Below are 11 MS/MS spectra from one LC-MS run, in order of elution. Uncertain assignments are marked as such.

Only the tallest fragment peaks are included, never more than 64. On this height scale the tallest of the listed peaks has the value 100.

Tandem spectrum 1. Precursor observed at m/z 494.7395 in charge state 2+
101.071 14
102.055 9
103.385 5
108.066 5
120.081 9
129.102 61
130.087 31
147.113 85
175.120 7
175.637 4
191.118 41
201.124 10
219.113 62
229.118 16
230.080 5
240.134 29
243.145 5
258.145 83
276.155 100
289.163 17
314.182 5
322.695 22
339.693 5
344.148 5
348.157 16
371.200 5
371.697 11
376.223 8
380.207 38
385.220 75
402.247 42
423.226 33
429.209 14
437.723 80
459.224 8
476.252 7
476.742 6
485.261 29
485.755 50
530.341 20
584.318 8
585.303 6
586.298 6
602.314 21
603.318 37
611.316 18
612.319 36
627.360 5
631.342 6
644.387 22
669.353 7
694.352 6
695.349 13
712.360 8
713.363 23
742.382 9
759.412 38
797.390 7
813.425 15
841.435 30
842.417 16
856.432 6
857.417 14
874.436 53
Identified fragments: none
Sequences that fit: unassigned
Several fragments fit a peptide of similar m/z: IDDNKINR, charge 2, m/z 494.26; its peaks: y1 175.120, b2 229.118, y2 289.163, b3 344.148, y3 402.247, y4 530.341, y5 644.387, y6 759.412, y7 874.436

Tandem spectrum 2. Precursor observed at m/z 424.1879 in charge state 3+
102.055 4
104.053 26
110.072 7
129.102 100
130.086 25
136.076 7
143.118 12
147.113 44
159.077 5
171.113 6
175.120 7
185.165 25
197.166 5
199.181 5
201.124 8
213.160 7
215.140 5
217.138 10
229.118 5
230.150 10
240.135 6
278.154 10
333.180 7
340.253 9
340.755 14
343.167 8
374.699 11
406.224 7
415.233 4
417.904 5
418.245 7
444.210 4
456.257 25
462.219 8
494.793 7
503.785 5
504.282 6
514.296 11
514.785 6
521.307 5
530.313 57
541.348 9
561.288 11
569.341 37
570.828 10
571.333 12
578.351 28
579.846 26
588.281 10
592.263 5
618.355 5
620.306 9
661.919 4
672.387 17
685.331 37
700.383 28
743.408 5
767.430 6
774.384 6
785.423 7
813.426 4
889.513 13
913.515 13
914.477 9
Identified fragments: none
Sequences that fit: none found

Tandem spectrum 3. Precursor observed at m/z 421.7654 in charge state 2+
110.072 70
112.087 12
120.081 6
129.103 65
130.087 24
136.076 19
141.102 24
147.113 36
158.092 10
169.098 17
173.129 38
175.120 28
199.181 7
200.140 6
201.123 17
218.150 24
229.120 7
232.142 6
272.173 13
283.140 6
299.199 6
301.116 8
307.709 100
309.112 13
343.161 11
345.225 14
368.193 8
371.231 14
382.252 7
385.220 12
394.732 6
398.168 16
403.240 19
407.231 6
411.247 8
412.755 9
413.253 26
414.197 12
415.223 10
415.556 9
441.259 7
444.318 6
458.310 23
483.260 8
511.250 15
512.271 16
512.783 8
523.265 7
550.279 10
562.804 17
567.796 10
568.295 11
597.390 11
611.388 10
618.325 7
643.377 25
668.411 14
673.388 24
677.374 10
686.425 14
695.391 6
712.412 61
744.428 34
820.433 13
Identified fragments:
m/z 175.120: y1 +R
m/z 232.142: y2 +G
m/z 345.225: y3 +L
m/z 458.310: y4 +I
m/z 307.709: y5^2+ +R
m/z 229.120: b2 +ID
m/z 385.220: b3 +R
m/z 611.388: b5 +IL
m/z 668.411: b6 +G
m/z 158.092: y1-NH3
m/z 597.390: y5-NH3
m/z 299.199: y5-NH3^2+
m/z 712.412: y6-NH3
m/z 368.193: b3-NH3
m/z 201.123: a2
m/z 413.253: parent-NH3^2+
m/z 112.087: imm(R-NH3)
Sequences that fit: {"IDRILGR": "more likely than not"}

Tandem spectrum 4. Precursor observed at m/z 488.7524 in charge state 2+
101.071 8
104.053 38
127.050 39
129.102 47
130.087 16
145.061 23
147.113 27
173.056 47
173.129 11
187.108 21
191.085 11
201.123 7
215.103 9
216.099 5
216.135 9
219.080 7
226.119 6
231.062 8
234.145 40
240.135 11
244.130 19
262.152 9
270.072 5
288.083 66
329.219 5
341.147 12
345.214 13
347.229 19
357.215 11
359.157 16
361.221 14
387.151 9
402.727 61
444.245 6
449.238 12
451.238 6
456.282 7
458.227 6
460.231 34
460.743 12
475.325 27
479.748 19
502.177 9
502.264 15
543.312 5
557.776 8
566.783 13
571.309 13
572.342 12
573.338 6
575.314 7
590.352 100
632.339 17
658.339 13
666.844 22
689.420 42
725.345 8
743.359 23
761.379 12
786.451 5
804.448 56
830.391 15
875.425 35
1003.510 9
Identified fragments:
m/z 147.113: y1 +K
m/z 234.145: y2 +S
m/z 347.229: y3 +I
m/z 743.359: b7
m/z 830.391: b8 +S
m/z 129.102: y1-H2O
m/z 130.087: y1-NH3
m/z 216.135: y2-H2O
m/z 329.219: y3-H2O
m/z 451.238: y8-H2O^2+
m/z 240.135: b3-H2O
m/z 725.345: b7-H2O
m/z 479.748: parent-H2O^2+
Sequences that fit: {"GLSNEEISK": "more likely than not"}

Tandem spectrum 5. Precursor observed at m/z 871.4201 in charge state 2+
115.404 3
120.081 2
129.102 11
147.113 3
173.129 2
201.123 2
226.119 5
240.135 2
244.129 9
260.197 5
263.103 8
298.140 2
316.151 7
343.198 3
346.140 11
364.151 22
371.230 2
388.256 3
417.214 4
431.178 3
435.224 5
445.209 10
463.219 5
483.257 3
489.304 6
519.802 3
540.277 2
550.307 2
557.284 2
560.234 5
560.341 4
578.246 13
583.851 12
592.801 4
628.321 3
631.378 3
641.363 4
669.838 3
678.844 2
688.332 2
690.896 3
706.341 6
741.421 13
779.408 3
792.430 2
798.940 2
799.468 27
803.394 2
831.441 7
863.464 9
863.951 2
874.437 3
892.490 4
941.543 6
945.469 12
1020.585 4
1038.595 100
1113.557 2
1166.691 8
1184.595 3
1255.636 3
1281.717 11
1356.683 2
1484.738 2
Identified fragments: none
Sequences that fit: no confident match

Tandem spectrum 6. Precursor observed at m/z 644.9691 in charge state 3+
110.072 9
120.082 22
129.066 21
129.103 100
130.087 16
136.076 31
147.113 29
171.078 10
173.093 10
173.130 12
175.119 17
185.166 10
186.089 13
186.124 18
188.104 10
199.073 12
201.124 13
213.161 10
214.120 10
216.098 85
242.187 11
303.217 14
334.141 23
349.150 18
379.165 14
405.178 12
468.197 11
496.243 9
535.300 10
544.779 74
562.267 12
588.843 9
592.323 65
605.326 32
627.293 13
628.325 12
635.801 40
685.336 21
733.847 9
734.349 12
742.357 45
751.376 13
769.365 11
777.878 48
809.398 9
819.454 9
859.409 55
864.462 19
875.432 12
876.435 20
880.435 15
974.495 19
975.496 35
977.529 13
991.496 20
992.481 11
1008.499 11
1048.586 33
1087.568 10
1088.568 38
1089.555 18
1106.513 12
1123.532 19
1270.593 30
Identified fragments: none
Sequences that fit: no peptide assigned

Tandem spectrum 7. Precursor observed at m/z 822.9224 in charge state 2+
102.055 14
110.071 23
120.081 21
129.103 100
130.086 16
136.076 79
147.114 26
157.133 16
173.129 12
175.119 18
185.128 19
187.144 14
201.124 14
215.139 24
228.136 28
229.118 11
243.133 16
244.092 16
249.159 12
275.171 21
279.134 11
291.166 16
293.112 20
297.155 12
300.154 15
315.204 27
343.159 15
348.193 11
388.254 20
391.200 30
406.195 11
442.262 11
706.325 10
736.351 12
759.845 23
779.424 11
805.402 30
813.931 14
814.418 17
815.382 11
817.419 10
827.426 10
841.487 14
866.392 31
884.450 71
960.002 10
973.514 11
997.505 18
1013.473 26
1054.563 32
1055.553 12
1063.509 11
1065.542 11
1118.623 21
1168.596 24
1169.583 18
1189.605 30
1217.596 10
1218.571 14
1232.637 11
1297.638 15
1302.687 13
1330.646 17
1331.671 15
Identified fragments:
m/z 175.119: y1 +R
m/z 1189.605: y11
m/z 1302.687: y12 +I
m/z 244.092: b2 +EN
m/z 343.159: b3 +V
m/z 102.055: a1
m/z 814.418: parent-NH3^2+
Sequences that fit: {"ENVISEETEVAVVAR": "about even"}

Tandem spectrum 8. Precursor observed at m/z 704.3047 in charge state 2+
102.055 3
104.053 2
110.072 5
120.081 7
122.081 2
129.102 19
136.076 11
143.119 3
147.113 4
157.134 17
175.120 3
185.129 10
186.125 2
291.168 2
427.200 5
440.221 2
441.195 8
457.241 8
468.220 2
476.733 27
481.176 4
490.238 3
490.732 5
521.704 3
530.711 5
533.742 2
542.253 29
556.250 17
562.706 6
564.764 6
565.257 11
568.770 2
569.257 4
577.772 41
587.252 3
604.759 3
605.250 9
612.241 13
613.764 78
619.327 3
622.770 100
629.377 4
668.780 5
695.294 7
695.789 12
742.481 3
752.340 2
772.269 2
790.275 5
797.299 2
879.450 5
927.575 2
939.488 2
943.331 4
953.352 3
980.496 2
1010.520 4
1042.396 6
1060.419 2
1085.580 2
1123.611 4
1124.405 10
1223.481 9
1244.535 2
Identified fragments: none
Sequences that fit: unknown

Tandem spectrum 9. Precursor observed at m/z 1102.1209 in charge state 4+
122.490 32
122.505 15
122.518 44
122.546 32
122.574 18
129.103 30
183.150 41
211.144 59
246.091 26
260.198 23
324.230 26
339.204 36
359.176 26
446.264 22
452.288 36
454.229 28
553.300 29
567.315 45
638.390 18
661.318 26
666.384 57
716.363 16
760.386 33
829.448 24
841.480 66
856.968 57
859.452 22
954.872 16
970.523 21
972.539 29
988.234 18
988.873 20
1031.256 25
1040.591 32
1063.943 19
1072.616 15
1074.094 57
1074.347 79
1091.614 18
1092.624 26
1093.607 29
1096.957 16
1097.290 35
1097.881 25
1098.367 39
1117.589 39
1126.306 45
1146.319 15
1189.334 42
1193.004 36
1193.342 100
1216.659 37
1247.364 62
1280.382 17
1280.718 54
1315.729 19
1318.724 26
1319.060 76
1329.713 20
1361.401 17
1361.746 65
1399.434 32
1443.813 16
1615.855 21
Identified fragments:
m/z 260.198: y2 +IK
m/z 446.264: y4 +GE
m/z 841.480: y9
m/z 970.523: y10 +E
m/z 1117.589: y11 +F
m/z 1216.659: y12 +V
m/z 1315.729: y13 +V
m/z 1443.813: y14 +K
m/z 856.968: y17^2+ +PGD
m/z 954.872: y28^3+
m/z 1040.591: y31^3+ +GTV
m/z 1092.624: y33^3+ +GV
m/z 1126.306: y34^3+ +T
m/z 1193.004: y36^3+ +SI
m/z 1247.364: y37^3+ +Y
m/z 1280.382: y38^3+ +V
m/z 1318.724: y39^3+ +D
m/z 1361.401: y40^3+ +Q
m/z 211.144: b2 +LP
m/z 324.230: b3 +I
m/z 452.288: b4 +Q
m/z 567.315: b5 +D
m/z 666.384: b6 +V
m/z 829.448: b7 +Y
m/z 1063.943: b31^3+
m/z 1096.957: b32^3+ +V
m/z 129.103: y1-H2O
m/z 183.150: a2
m/z 638.390: a6
m/z 339.204: int(PIQ)
m/z 454.229: int(PIQD)
m/z 553.300: int(PIQDV)
m/z 716.363: int(PIQDVY)
m/z 1097.290: b32^3+ iso1
m/z 1193.342: y36^3+ iso1
m/z 1280.718: y38^3+ iso1
m/z 1319.060: y39^3+ iso1
m/z 1361.746: y40^3+ iso1
Sequences that fit: {"LPIQDVYSITGVGTVPVGRVETGIIKPGDKVVFEPAGAVGEIK": "highly likely"}
Chemical formula: C201H330N50O60
Apparently also in the isolation window: NMITGASQADAAVLVVNVDDAK, charge 2, m/z 1101.56; its peaks: b2 246.091, b3 359.176, y6 661.318, y7 760.386, y8 859.452, y9 972.539

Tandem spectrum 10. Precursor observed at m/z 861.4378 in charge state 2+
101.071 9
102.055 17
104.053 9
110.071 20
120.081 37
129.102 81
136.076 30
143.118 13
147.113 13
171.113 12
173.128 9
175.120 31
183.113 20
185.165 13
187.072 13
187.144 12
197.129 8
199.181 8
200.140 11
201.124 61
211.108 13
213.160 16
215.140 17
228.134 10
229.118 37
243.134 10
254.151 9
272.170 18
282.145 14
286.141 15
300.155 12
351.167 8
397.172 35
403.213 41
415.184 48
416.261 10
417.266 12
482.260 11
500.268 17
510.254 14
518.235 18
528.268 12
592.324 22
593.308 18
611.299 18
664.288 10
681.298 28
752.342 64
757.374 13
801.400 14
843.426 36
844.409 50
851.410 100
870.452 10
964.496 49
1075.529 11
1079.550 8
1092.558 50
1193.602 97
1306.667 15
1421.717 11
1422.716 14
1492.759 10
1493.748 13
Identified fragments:
m/z 175.120: y1 +R
m/z 272.170: y2 +P
m/z 403.213: y3 +M
m/z 518.235: y4 +D
m/z 681.298: y5 +Y
m/z 752.342: y6 +A
m/z 851.410: y7 +V
m/z 964.496: y8 +I
m/z 1092.558: y9 +Q
m/z 1193.602: y10 +T
m/z 1421.717: y12 +DI
m/z 1492.759: y13 +A
m/z 229.118: b2 +EV
m/z 300.155: b3 +A
m/z 415.184: b4 +D
m/z 528.268: b5 +I
m/z 757.374: b7 +TQ
m/z 870.452: b8 +I
m/z 1075.529: y9-NH3
m/z 211.108: b2-H2O
m/z 282.145: b3-H2O
m/z 397.172: b4-H2O
m/z 510.254: b5-H2O
m/z 611.299: b6-H2O
m/z 102.055: a1
m/z 201.124: a2
m/z 143.118: int(VA-CO)
m/z 171.113: int(VA)
m/z 185.165: int(IV-CO)
m/z 187.072: int(AD)
m/z 187.144: int(IT-CO)
m/z 197.129: int(IT-H2O)
m/z 213.160: int(IV)
m/z 215.140: int(IT)
m/z 286.141: int(VAD)
m/z 101.071: imm(Q)
m/z 104.053: imm(M)
m/z 136.076: imm(Y)
m/z 1422.716: y12 iso1
Sequences that fit: {"EVADITQIVAYDMPR isolated at M+1": "highly likely"}
Chemical formula: C75H121N19O25S

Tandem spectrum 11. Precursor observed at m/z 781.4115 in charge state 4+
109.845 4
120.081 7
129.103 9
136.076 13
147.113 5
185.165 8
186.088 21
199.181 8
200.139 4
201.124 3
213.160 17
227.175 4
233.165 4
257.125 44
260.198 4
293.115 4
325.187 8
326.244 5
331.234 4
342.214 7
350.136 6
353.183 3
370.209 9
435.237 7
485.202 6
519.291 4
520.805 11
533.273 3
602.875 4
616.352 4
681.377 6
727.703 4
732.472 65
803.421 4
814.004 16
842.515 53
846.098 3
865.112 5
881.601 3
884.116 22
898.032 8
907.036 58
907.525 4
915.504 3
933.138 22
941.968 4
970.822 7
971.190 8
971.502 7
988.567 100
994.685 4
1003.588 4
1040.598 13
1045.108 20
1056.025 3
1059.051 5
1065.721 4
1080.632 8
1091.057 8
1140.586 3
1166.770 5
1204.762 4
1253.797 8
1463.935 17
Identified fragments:
m/z 519.291: y8^2+
m/z 941.968: y17^2+
m/z 1091.057: y20^2+ +AQV
m/z 727.703: y20^3+
m/z 1140.586: y21^2+ +V
m/z 803.421: y22^3+ +Q
m/z 846.098: y24^3+ +GA
m/z 865.112: y25^3+ +G
m/z 884.116: y26^3+ +G
m/z 933.138: y27^3+ +F
m/z 970.822: y28^3+ +I
m/z 213.160: b2 +VL
m/z 326.244: b3 +I
m/z 185.165: a2
m/z 120.081: imm(F)
Sequences that fit: {"VLIFGGGAQVAQVAMGAISEADRHNIRGER": "highly likely"}
Chemical formula: C133H220N44O41S
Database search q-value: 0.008

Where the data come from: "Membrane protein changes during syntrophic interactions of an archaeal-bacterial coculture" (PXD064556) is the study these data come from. The study's record names Nitratidesulfovibrio vulgaris str. Hildenborough and Methanococcus maripaludis S2. Proteins were proteolysed with trypsin. Precursors were fragmented using HCD; instrument: Orbitrap Exploris 480.